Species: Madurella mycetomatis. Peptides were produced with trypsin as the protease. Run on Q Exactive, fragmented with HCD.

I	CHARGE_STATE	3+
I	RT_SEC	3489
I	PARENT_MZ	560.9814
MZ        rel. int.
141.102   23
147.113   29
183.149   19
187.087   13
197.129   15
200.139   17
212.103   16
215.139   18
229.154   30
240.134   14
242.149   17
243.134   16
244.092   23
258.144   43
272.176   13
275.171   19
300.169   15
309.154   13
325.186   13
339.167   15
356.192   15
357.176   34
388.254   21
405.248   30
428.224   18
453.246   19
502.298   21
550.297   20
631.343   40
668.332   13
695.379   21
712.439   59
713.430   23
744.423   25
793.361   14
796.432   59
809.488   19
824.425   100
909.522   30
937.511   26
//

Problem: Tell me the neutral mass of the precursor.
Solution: The m/z less the proton mass (1.00728), all multiplied by 3, is 1679.922 Da.

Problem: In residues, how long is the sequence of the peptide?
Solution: It has 15 residues.

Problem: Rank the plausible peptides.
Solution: GVDRPLGELIENLQK, probability 99%

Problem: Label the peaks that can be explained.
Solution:
y1: 147.113
y2-NH3: 258.144
y2: 275.171
internal IEN-H2O: 339.167
internal NLQ: 356.192
internal IEN: 357.176
y3: 388.254
b4: 428.224
y4: 502.298
y5: 631.343
b7: 695.379
y6: 744.423
a8: 796.432
b8: 824.425
b9: 937.511

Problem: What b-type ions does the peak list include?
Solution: b4, b7, b8 and b9.

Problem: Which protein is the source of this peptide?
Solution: V-type proton ATPase subunit C (MMYC01_208861, A0A175VV73), residues 113 to 127.

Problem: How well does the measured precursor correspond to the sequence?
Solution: A theoretical m/z of 560.9808 puts the error at +1.0 ppm.